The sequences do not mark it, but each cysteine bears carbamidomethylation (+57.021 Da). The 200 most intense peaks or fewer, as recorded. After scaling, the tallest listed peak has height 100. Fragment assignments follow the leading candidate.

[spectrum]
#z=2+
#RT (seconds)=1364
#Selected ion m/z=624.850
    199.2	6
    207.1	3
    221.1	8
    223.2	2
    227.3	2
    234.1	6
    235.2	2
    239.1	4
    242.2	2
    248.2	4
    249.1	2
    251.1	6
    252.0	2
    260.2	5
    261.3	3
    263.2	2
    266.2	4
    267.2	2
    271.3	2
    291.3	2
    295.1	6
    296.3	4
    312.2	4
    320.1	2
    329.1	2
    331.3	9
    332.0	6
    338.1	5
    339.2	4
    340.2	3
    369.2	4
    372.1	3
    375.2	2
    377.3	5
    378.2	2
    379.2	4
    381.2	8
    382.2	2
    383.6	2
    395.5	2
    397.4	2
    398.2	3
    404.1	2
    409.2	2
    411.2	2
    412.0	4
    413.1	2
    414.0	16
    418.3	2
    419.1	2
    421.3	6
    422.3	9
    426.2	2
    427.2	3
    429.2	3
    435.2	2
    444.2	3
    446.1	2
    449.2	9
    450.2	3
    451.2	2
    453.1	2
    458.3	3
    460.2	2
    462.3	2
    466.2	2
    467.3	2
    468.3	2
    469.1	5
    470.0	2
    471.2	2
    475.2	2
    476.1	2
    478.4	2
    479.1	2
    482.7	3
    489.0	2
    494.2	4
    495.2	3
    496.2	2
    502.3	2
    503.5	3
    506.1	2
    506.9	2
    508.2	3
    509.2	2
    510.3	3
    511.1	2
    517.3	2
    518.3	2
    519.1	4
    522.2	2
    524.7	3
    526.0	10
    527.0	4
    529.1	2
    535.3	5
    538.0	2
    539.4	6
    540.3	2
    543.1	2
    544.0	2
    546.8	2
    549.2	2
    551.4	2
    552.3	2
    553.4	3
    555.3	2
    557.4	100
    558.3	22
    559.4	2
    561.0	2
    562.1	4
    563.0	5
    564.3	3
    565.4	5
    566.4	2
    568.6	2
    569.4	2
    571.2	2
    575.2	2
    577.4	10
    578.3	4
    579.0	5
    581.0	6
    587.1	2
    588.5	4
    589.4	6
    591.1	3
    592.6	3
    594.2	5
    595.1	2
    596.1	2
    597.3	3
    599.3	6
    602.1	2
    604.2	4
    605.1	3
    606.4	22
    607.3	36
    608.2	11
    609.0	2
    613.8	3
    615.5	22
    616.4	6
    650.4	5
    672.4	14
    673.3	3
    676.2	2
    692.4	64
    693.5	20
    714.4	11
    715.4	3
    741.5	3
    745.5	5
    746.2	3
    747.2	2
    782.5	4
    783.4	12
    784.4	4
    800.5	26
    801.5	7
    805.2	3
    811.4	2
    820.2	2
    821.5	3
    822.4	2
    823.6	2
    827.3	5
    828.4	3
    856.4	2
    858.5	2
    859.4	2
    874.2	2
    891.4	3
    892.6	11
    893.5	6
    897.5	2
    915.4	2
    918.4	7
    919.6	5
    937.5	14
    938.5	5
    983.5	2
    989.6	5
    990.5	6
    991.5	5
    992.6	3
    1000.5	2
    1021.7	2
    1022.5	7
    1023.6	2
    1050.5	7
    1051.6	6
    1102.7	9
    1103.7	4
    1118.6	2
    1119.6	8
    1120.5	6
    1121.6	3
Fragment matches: y2 260.2, y3 331.3, y5 557.4, y6 672.4, y7 800.5, y8 937.5, y9++ 526.0, b2 199.2, b3 312.2, b4 449.2, b5 577.4, b6 692.4, b8 918.4, b9 989.6, b10 1102.7, y7-H2O 782.5, y7-NH3 783.4, a4 421.3, b4 13C 450.2, y5 13C 558.3, b5 13C 578.3, y6 13C 673.3, b6 13C 693.5, y7-NH3 13C 784.4, y7 13C 801.5, y8 13C 938.5, b10 13C 1103.7
ID: VVIHQDPEALK (99%)
Calculated monoisotopic mass: 1247.6874 Da; Bond coverage: 8 of 10; Organism: Homo sapiens; Residues the ladder does not order: P7-E8

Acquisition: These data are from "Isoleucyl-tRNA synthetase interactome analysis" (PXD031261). The sample under study is from Homo sapiens. Sample details: strain: HEK293T; material: cells; extract: anti-Flag affinity purification eluate, in-gel tryptic digest. The enzyme used for digestion was trypsin. The measurements used Orbitrap Fusion Lumos as the mass spectrometer and CID for fragmentation. Fragment m/z values are accurate only to about 0.5.